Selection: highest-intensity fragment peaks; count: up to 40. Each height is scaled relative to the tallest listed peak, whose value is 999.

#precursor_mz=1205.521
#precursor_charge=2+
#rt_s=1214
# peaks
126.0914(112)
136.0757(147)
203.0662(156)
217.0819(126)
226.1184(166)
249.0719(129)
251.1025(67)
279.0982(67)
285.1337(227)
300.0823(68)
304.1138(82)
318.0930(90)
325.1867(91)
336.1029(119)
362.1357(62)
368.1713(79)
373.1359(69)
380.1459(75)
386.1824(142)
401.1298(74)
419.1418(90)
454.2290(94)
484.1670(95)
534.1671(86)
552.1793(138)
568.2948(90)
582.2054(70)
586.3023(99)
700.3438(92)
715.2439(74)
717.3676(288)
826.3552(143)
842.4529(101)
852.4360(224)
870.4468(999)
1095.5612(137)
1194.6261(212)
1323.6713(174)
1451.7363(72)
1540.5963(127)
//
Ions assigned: 249.0719 is y(2), 336.1029 is y(3), 552.1793 is y(5), 715.2439 is y(6), 1540.5963 is y(14), 285.1337 is b(2), 386.1824 is b(3), 586.3023 is b(5), 700.3438 is b(7), 870.4468 is b(8), 1095.5612 is b(10), 1194.6261 is b(11), 1323.6713 is b(12), 1451.7363 is b(14), 318.0930 is y(3)-H2O, 534.1671 is y(5)-H2O, 368.1713 is b(3)-H2O, 568.2948 is b(5)-H2O, 852.4360 is b(8)-H2O, 717.3676 is b(14)-H2O^2, 842.4529 is a(8), 203.0662 is internal DS, 217.0819 is internal TD, 226.1184 is internal PQ, 251.1025 is internal DY-CO, 279.0982 is internal DY, 304.1138 is internal TDS, 325.1867 is internal GK(ac)P, 362.1357 is internal DYT-H2O, 373.1359 is internal GAED, 380.1459 is internal DYT, 419.1418 is internal TDSD, 454.2290 is internal PQVE, 126.0914 is immonium K(ac)-NH3, 136.0757 is immonium Y
Best hit: FHTLSGGK(ac)PQVEGAEDYTDSDD (confidence 90%)
Mods: acetylation on K8 | Chemical formula: C102H148N26O42 | Share of listed intensity explained: 92% | Cleavages seen: 13 of 21

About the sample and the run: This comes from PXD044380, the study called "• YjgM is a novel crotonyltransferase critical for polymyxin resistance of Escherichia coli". Taxonomy: Escherichia coli. Enzyme: trypsin. Fragmentation was carried out by HCD, with Q Exactive as the instrument.